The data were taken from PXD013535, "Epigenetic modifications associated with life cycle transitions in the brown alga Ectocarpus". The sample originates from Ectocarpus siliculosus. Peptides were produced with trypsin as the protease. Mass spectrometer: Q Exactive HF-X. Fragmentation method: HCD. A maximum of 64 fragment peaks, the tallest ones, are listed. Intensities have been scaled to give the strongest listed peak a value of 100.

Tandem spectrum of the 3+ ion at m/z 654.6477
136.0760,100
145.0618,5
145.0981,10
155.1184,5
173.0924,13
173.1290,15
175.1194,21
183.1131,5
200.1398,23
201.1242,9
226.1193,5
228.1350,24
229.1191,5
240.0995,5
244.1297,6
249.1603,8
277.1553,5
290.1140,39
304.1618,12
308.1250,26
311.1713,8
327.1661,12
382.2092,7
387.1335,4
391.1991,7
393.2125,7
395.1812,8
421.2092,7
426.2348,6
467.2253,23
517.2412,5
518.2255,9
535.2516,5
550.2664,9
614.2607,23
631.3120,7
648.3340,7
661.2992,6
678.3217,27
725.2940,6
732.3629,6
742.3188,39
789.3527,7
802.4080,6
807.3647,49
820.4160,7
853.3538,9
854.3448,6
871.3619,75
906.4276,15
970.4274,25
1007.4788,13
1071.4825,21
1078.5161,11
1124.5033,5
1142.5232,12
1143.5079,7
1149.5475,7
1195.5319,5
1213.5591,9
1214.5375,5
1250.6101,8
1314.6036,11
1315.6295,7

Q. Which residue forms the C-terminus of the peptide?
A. R, that is, arginine.

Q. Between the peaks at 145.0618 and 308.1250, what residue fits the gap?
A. Spacing 163.0632 -> tyrosine (Y), residue mass 163.0633.

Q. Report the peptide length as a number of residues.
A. The peptide has 17 residues.

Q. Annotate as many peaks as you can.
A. 175.12 (y(1) +R); 304.16 (y(2) +E); 467.23 (y(3) +Y); 614.26 (y(4) +M[Oxidation]); 742.32 (y(5) +Q); 871.36 (y(6) +E); 970.43 (y(7) +V); 1071.48 (y(8) +T); 1142.52 (y(9) +A); 1213.56 (y(10) +A); 1314.60 (y(11) +T); 145.06 (b(2) +GS); 308.13 (b(3) +Y); 421.21 (b(4) +L); 535.25 (b(5) +N); 648.33 (b(6) +I); 820.42 (b(8) +TA); 550.27 (y(4)-CH4SO); 678.32 (y(5)-CH4SO); 725.29 (y(5)-NH3); 807.36 (y(6)-CH4SO); 853.35 (y(6)-H2O); 854.34 (y(6)-NH3); 906.43 (y(7)-CH4SO); 1007.48 (y(8)-CH4SO); 1078.52 (y(9)-CH4SO); 1124.50 (y(9)-H2O); 1149.55 (y(10)-CH4SO); 1195.53 (y(10)-H2O); 1250.61 (y(11)-CH4SO); 290.11 (b(3)-H2O); 517.24 (b(5)-H2O); 518.23 (b(5)-NH3); 631.31 (b(6)-NH3); 732.36 (b(7)-NH3); 802.41 (b(8)-H2O); 393.21 (a(4)); 145.10 (TA-CO internal); 173.09 (TA internal); 173.13 (TV-CO internal); 183.11 (TV-H2O internal); 200.14 (LN-CO internal); 201.12 (TV internal); 226.12 (TAA-H2O internal); 228.14 (LN internal); 229.12 (VE internal); 244.13 (TAA internal); 249.16 (YL-CO internal); 277.16 (YL internal); 391.20 (YLN internal); 136.08 (imm Y)

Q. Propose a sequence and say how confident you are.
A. GSYLNITAATVEQM[Oxidation]YER
Estimated probability: 99%